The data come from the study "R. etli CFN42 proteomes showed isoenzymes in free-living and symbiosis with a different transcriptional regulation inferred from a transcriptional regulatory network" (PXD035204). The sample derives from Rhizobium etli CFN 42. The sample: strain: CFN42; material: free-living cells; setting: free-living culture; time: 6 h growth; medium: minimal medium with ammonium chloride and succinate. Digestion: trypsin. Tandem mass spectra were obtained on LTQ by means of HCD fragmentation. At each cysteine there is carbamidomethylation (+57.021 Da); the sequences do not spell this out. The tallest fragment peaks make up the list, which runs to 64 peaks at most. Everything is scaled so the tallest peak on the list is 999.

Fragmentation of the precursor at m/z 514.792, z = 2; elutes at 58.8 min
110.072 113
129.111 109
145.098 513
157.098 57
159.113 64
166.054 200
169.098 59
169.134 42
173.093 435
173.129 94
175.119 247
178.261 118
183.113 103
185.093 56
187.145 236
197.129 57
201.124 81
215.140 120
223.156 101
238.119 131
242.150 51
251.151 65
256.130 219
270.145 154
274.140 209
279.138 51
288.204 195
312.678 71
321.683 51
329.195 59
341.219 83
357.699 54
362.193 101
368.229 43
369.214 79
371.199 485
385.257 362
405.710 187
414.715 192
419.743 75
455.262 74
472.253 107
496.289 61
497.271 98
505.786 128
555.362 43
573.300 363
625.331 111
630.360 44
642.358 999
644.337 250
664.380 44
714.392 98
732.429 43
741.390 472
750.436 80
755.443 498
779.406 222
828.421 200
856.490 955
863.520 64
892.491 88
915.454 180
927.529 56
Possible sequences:
  TATLQEPIR | near certain
Modified residues: none
Monoisotopic mass: 1027.5662 Da
Explained intensity: 54%
Bonds covered: 7 of 8
From protein: Hypothetical conserved protein (RHE_CH03558, Q2K4C2)
Neutral mass: 1027.569 Da
Fragment assignments:
110.072 113 none
129.111 109 none
145.098 513 a_2+
157.098 57 none
159.113 64 none
166.054 200 none
169.098 59 none
169.134 42 none
173.093 435 b_2+
173.129 94 none
175.119 247 y_1+
178.261 118 none
183.113 103 none
185.093 56 none
187.145 236 TL-CO internal
197.129 57 TL-H2O internal
201.124 81 none
215.140 120 TL internal
223.156 101 none
238.119 131 none
242.150 51 LQ internal
251.151 65 none
256.130 219 b_3-H2O+
270.145 154 none
274.140 209 b_3+
279.138 51 none
288.204 195 y_2+
312.678 71 y_5-H2O++
321.683 51 y_5++
329.195 59 none
341.219 83 none
357.699 54 none
362.193 101 none
368.229 43 y_3-NH3+
369.214 79 b_4-H2O+
371.199 485 none
385.257 362 y_3+
405.710 187 none
414.715 192 none
419.743 75 y_7-H2O++
455.262 74 y_8-H2O++
472.253 107 none
496.289 61 y_4-H2O+
497.271 98 b_5-H2O+
505.786 128 prec-H2O++
555.362 43 none
573.300 363 none
625.331 111 y_5-NH3+
630.360 44 none
642.358 999 y_5+
644.337 250 none
664.380 44 none
714.392 98 none
732.429 43 none
741.390 472 none
750.436 80 none
755.443 498 y_6+
779.406 222 none
828.421 200 none
856.490 955 y_7+
863.520 64 none
892.491 88 none
915.454 180 none
927.529 56 y_8+